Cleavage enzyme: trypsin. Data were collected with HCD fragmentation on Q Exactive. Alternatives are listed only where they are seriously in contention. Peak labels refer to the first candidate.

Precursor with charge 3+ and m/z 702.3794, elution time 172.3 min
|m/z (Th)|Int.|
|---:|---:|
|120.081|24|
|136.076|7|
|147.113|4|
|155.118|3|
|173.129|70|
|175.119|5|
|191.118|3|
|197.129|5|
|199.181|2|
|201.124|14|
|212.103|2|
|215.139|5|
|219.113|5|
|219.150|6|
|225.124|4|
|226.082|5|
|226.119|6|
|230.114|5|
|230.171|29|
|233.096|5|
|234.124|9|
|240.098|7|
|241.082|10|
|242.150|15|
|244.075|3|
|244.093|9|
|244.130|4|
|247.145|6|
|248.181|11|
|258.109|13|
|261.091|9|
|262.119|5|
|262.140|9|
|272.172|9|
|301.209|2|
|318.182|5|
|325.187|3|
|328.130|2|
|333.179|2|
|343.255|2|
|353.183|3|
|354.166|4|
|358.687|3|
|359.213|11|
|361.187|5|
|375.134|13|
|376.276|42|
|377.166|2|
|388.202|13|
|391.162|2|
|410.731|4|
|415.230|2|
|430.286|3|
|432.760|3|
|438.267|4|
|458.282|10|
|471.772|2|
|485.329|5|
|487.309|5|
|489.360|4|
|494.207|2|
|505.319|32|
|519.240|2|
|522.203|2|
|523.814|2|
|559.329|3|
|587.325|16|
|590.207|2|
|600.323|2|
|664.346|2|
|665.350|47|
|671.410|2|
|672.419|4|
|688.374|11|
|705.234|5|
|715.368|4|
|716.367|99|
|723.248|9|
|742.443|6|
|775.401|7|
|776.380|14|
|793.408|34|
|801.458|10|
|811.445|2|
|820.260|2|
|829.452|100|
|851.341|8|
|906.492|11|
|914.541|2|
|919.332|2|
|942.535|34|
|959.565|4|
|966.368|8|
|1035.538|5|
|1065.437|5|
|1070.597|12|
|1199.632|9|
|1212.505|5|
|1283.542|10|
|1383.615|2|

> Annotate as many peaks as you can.
376.276	y1 +K(tmt)
505.319	y2 +E
665.350	y3 +C(cam)
333.179	y3^2
793.408	y4 +Q
906.492	y5 +I
1035.538	y6 +E
359.213	b1 +(tmt)-E
458.282	b2 +V
587.325	b3 +E
716.367	b4 +E
829.452	b5 +L
942.535	b6 +L
1070.597	b7 +Q
1199.632	b8 +E
487.309	y2-18
775.401	y4-18
776.380	y4-17
388.202	y4-18^2
811.445	b5-18
430.286	a2
559.329	a3
688.374	a4
801.458	a5
914.541	a6
230.114	int QE-28
240.098	int QE-18
242.150	int LQ
258.109	int QE
230.171	cleaved tag

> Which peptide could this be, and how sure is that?
(tmt)-EVEELLQEIQC(cam)EK(tmt) (0.99)

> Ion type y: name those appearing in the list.
y1, y2, y3, y4, y5 and y6.

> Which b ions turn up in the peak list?
b1, b2, b3, b4, b5, b6, b7 and b8.